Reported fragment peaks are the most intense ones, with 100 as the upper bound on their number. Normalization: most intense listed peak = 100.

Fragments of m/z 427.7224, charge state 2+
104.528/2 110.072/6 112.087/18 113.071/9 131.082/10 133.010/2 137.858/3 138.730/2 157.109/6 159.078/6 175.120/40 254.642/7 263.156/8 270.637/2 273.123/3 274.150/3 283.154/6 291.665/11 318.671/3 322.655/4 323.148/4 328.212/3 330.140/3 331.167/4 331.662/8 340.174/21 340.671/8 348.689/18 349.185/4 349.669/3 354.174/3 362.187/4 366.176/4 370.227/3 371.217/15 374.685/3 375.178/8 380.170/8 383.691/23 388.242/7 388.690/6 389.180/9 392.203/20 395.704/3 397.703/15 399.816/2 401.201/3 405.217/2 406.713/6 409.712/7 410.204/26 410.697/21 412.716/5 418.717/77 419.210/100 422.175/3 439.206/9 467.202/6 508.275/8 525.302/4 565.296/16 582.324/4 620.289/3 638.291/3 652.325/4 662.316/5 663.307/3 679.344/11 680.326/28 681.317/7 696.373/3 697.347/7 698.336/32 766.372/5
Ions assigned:
419.210: p-NH3 2+
418.717: p-H2O 2+
175.120: y1
680.326: b7
383.691: y7-NH3 2+
340.174: y6-NH3 2+
392.203: y7 2+
112.087: immonium R-NH3
348.689: y6 2+
565.296: y5-NH3
371.217: y3-NH3
291.665: y5 2+
679.344: y6-NH3
131.082: a2
439.206: a5
508.275: y4-NH3
263.156: y4 2+
331.662: b7-H2O 2+
340.671: b7 2+
254.642: y4-NH3 2+
388.242: y3
283.154: y5-NH3 2+
467.202: b5
159.078: b2
157.109: y1-H2O
110.072: immonium H
766.372: y7-NH3
662.316: b7-H2O
525.302: y4
582.324: y5
663.307: b7-NH3
696.373: y6
273.123: b3
330.140: b4
Peptide matches:
1. ASNGHGRR 99%
PTMs: none | Elemental formula: C32H55N17O11 | Precursor error: +4.2 ppm | Matched intensity: 68% | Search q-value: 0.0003 | From protein: TldD protein (SAMN02745219_01738, A0A1M6GHM3) | Protein positions: 327-334 | Observed mass: 853.430 Da | Order taken from the database: G6-R7

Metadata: In terms of species, the sample is from Desulfofundulus sp. TPOSR. Experimental condition: strain: TPOSR (DSM 110707); genome: GCF_011393055.1; material: cells; treatment: lactate (20 mM) as electron donor; time: mid-exponential phase. enzyme=trypsin. Instrument: Orbitrap Exploris 480 (fragmentation by HCD).